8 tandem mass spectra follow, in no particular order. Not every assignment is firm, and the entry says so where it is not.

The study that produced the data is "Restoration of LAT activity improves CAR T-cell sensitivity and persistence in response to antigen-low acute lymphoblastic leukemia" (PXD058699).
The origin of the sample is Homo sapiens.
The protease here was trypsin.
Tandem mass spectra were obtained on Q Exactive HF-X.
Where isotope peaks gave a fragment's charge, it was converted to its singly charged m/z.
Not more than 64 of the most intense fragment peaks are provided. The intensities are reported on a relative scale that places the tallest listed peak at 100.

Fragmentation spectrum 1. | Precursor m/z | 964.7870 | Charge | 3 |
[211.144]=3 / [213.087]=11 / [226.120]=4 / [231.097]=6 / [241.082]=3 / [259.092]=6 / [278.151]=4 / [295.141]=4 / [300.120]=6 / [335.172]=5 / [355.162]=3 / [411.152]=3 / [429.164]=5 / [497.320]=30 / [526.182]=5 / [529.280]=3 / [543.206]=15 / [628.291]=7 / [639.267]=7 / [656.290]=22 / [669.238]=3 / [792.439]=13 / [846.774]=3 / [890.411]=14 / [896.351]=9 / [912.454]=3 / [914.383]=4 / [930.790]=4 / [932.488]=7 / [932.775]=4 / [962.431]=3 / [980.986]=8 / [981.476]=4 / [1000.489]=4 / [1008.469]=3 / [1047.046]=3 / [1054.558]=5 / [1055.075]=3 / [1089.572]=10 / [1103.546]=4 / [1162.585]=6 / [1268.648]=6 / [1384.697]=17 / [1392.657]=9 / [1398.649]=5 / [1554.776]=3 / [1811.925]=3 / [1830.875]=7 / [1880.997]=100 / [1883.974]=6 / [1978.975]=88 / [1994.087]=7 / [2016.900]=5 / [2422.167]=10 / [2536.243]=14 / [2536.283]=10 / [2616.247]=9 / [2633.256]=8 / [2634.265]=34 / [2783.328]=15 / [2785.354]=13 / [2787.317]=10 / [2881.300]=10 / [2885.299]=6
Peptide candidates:
* EEPDSENIPQELLSNLGHPES[Phospho]PPRK: highly likely, 90%
Mods: phosphorylation on S21; Mass error: +1.8 ppm; Share of listed intensity explained: 68%; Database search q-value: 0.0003
Peak annotations: 497.32 y4, 890.41 y7, 1398.65 y12, 1978.98 y17, 1103.55 y19(2+), 2422.17 y21, 2634.27 y23, 259.09 b2, 914.38 b8, 792.44 y7-98, 1881.00 y17-98, 980.99 y17-18(2+), 981.48 y17-17(2+), 1994.09 y18-98, 1054.56 y19-98(2+), 1162.59 y21-98(2+), 2536.28 y23-98, 2616.25 y23-18, 1268.65 y23-98(2+), 241.08 b2-18, 669.24 b6-18, 896.35 b8-18, 231.10 a2, 211.14 internal IP, 213.09 internal PD, 226.12 internal PQ, 300.12 internal PDS, 355.16 internal PQE, 429.16 internal EPDS, 543.21 internal PDSEN, 656.29 internal PDSENI

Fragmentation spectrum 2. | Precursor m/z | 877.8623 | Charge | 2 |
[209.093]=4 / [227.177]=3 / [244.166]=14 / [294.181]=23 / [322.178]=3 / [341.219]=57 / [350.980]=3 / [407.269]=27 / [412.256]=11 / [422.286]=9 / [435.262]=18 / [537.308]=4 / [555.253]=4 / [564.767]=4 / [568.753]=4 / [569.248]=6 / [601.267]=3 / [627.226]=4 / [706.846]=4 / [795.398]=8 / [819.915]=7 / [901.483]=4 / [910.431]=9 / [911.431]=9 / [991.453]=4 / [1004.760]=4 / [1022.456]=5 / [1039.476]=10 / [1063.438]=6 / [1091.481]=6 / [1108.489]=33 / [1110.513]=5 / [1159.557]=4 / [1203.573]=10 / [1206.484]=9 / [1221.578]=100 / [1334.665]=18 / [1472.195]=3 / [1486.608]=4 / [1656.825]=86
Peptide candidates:
* T[Phospho]PSDDEEDNLFAPPK: more likely than not, 80%
* TPS[Phospho]DDEEDNLFAPPK: less likely, 10%
The peaks do not settle the modification site.
Peak annotations (top candidate): 244.17 y2, 341.22 y3, 412.26 y4, 901.48 y8, 1159.56 y10, 627.23 b6-98

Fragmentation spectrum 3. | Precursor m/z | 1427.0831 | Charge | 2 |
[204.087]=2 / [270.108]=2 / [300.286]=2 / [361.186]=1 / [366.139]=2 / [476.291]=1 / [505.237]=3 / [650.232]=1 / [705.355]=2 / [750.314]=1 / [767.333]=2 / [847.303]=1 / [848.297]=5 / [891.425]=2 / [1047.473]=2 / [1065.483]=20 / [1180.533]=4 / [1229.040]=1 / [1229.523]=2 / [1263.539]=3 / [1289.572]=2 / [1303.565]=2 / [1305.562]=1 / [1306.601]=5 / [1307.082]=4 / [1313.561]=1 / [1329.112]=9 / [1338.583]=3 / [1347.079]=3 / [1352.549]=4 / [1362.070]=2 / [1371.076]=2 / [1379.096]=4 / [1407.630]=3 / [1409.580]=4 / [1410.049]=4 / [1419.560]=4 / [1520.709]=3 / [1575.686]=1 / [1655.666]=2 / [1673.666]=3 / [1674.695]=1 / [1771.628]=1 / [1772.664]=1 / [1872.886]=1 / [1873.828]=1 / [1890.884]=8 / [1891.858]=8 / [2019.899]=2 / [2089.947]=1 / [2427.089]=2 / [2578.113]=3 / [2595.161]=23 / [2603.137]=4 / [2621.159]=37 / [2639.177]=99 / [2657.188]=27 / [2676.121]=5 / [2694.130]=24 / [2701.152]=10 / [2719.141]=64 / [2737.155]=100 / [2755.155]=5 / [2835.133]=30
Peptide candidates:
* QTS[Phospho]NRS[Phospho]EPSGEINIDSSGETVGSGER: more likely than not, 75%
* QT[Phospho]SNRS[Phospho]EPSGEINIDSSGETVGSGER: less likely, 10%
The peaks do not settle the modification site.
Peak annotations (top candidate): 361.19 y3, 505.24 y5, 705.36 y7, 891.43 y9, 1065.48 y11, 1407.63 y14, 1520.71 y15, 1890.88 y19, 2019.90 y20, 1229.04 y23(2+), 1673.67 b14, 1047.47 y11-18, 1872.89 y19-18, 1873.83 y19-17, 1263.54 y24-98(2+), 650.23 b5-17, 1575.69 b14-98, 1655.67 b14-18, 1771.63 b15-17

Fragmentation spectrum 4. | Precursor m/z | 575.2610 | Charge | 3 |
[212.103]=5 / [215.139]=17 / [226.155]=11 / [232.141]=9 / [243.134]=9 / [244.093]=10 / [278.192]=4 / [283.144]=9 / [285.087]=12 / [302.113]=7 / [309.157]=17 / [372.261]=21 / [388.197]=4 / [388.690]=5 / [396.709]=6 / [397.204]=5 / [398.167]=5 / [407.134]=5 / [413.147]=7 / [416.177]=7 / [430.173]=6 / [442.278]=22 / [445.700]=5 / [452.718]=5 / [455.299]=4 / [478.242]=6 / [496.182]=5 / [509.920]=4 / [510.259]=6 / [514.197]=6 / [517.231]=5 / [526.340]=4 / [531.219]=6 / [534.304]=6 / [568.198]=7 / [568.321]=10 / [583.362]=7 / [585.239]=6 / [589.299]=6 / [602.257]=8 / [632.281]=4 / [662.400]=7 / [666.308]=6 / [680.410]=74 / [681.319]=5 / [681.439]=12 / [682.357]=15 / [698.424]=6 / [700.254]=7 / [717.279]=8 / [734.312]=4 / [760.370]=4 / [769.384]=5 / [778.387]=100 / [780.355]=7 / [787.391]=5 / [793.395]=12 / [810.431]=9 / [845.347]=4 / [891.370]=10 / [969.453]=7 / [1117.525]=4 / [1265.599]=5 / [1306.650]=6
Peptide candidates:
* WDQTADQTPGAT[Phospho]PKK: almost certain, 99%
Mods: phosphorylation on T12; Mass error: -0.2 ppm; Share of listed intensity explained: 49%; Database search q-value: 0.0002
Peak annotations: 372.26 y3, 778.39 y7, 302.11 b2, 430.17 b3, 531.22 b4, 602.26 b5, 717.28 b6, 845.35 b7, 455.30 y4-98, 526.34 y5-98, 583.36 y6-98, 680.41 y7-98, 760.37 y7-18, 413.15 b3-17, 514.20 b4-17, 700.25 b6-17, 226.16 internal PK, 244.09 internal DQ, 407.13 internal PGAT[Phospho], 416.18 internal DQTA, 632.28 internal PGAT[Phospho]PK

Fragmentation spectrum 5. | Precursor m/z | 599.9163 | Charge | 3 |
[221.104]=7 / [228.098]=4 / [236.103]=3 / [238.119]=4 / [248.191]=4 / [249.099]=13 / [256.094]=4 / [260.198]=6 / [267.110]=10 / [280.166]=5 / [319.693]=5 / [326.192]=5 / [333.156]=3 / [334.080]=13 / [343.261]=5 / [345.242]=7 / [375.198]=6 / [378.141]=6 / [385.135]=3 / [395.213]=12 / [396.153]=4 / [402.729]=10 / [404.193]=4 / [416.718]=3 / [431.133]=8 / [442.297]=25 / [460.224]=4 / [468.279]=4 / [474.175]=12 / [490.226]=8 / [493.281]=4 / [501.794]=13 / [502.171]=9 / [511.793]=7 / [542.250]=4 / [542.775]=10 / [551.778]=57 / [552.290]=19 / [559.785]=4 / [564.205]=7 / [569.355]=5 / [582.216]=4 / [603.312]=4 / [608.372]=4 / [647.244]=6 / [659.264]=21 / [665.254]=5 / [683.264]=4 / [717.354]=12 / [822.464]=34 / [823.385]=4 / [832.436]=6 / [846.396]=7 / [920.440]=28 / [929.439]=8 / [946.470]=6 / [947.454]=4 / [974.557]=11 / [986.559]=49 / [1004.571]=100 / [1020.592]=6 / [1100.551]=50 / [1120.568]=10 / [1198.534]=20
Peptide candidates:
* EHEADTANMS[Phospho]DKELK: highly likely, 90%
Mods: phosphorylation on S10; Mass error: -1.0 ppm; Share of listed intensity explained: 9%; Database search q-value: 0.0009
Peak annotations: 260.20 y2, 267.11 b2, 396.15 b3, 582.22 b5, 683.26 b6, 416.72 y7-98(2+), 946.47 y8-98, 559.79 y10-98(2+), 249.10 b2-18, 378.14 b3-18, 564.21 b5-18, 665.25 b6-18

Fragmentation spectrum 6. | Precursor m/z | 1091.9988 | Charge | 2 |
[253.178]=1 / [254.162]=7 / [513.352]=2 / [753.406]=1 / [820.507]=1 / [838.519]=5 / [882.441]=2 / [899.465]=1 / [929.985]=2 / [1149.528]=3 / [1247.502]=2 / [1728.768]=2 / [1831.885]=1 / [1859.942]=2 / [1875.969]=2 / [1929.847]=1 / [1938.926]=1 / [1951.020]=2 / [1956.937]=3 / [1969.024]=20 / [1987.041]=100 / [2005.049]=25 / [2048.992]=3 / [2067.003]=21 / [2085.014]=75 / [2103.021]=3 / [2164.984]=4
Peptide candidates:
* RPNKQEES[Phospho]ES[Phospho]PVERPLK: highly likely, 90%
Mods: phosphorylation on S8 and phosphorylation on S10; Mass error: +0.4 ppm; Share of listed intensity explained: 9%; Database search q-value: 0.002
Peak annotations: 513.35 y4, 838.52 y7, 1929.85 y15, 254.16 b2, 753.41 b6, 882.44 b7, 820.51 y7-18, 1831.89 y15-98, 1247.50 b10-98, 1728.77 b14-98, 1938.93 b16-98

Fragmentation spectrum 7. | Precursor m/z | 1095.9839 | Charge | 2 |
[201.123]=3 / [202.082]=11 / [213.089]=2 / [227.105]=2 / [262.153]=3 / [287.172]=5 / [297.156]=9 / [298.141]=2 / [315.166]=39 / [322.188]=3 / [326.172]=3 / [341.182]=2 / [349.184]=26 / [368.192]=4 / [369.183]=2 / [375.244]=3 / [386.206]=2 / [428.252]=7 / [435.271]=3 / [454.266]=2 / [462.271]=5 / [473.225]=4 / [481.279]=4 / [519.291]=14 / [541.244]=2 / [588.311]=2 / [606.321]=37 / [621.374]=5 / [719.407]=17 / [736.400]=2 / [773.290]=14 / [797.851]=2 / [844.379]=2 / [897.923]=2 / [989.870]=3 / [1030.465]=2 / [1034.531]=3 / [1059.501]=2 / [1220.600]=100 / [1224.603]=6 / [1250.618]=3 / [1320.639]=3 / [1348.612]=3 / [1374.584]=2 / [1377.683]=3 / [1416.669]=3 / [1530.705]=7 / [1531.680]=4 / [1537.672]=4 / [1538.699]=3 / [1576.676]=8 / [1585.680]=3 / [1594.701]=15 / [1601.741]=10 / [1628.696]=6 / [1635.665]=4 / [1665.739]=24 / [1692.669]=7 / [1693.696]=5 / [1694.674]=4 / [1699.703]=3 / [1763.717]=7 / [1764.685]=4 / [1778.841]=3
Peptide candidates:
* NSLLAGGDDDTM[Oxidation]S[Phospho]VISGISSR: highly likely, 85%
* NSLLAGGDDDT[Phospho]M[Oxidation]SVISGISSR: less likely, 15%
The peaks do not settle the modification site.
Mods: oxidation on M12 and phosphorylation on S13; Mass error: +1.0 ppm; Share of listed intensity explained: 52%
Peak annotations (top candidate): 262.15 y2, 349.18 y3, 462.27 y4, 519.29 y5, 606.32 y6, 719.41 y7, 1635.67 y15, 1692.67 y16, 1763.72 y17, 202.08 b2, 315.17 b3, 428.25 b4, 588.31 y6-18, 1034.53 y10-98, 1250.62 y12-98, 1537.67 y15-98, 1594.70 y16-98, 797.85 y16-98(2+), 1665.74 y17-98, 1778.84 y18-98, 1030.47 y20-17(2+), 297.16 b3-18, 298.14 b3-17, 481.28 b5-18, 1374.58 b14-98, 287.17 a3, 201.12 internal SL

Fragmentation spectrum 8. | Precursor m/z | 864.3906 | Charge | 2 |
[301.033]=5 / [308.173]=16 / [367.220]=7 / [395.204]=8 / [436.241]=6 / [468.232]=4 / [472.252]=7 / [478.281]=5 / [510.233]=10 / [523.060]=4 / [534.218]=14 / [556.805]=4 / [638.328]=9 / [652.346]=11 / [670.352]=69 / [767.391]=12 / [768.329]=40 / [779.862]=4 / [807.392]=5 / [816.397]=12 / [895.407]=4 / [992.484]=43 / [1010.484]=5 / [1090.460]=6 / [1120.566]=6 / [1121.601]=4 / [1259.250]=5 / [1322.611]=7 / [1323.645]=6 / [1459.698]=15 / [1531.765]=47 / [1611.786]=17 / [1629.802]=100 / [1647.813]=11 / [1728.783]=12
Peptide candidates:
* VAHSDKPGSTSTAS[Phospho]FR: less likely, 25%
* VAHSDKPGSTS[Phospho]TASFR: less likely, 25%
* VAHSDKPGSTST[Phospho]ASFR: less likely, 15%
* VAHSDKPGS[Phospho]TSTASFR: less likely, 10%
The peaks do not settle the modification site.
Peak annotations (top candidate): 1090.46 y10, 308.17 b3, 395.20 b4, 510.23 b5, 638.33 b6, 992.48 y10-98, 1459.70 y14-98, 768.33 b15-18(2+)